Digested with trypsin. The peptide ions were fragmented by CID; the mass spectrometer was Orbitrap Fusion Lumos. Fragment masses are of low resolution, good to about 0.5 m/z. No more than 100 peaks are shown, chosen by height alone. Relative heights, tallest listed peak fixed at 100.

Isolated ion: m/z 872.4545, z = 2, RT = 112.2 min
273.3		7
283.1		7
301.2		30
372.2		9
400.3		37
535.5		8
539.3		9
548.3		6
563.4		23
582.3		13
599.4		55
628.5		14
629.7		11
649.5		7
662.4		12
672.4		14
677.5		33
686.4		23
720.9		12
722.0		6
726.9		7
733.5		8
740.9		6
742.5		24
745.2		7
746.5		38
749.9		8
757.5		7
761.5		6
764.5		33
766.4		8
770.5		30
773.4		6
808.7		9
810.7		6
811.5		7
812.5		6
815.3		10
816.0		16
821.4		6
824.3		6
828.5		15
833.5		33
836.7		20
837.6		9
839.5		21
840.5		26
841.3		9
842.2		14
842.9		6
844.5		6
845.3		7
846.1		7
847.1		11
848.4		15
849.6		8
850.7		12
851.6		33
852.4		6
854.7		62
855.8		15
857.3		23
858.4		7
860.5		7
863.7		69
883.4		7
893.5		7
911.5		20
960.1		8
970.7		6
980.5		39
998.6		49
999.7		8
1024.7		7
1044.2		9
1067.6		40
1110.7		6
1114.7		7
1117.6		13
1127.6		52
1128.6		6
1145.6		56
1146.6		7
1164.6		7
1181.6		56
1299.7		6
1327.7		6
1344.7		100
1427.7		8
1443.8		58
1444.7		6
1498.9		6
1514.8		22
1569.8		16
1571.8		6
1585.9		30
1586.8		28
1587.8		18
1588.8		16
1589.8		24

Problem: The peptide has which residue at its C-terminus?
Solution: Arginine, i.e. R.

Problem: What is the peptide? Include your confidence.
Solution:
#1 [+229.1629]-AVYNSFSFPGQAAR	confident, 99%

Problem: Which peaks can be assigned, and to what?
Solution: 1344.7 -> y(12)+, 863.7 -> prec-H2O++, 1443.8 -> y(13)+, 1145.6 -> b(8)+, 1181.6 -> y(11)+, 599.4 -> y(6)+, 1127.6 -> b(8)-H2O+, 998.6 -> b(7)+, 1067.6 -> y(10)+, 980.5 -> y(9)+, 746.5 -> y(7)+, 400.3 -> b(2)+, 833.5 -> y(8)+, 677.5 -> b(4)+, 764.5 -> b(5)+, 301.2 -> b(1)+, 563.4 -> b(3)+, 911.5 -> b(6)+, 1569.8 -> b(13)+, 1117.6 -> a(8)+, 582.3 -> y(6)-NH3+ or y(11)-H2O++, 372.2 -> a(2)+, 535.5 -> a(3)+, 1427.7 -> b(11)+, 999.7 -> b(7)+ iso1, 273.3 -> a(1)+, 893.5 -> b(6)-H2O+, 649.5 -> a(4)+, 1164.6 -> y(11)-NH3+, 1146.6 -> b(8)+ iso1, 1498.9 -> b(12)+, 1444.7 -> y(13)+ iso1, 1299.7 -> b(10)+, 1327.7 -> y(12)-NH3+, 970.7 -> a(7)+

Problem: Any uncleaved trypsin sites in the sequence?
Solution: It has none.

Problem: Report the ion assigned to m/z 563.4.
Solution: Ion: b(3)+. m/z: 563.4. Corresponds to the first 3 residues (AVY), charge 1+.

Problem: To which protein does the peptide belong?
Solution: CCR4-NOT transcription complex subunit 4 (CNOT4, O95628), residues 484 to 497.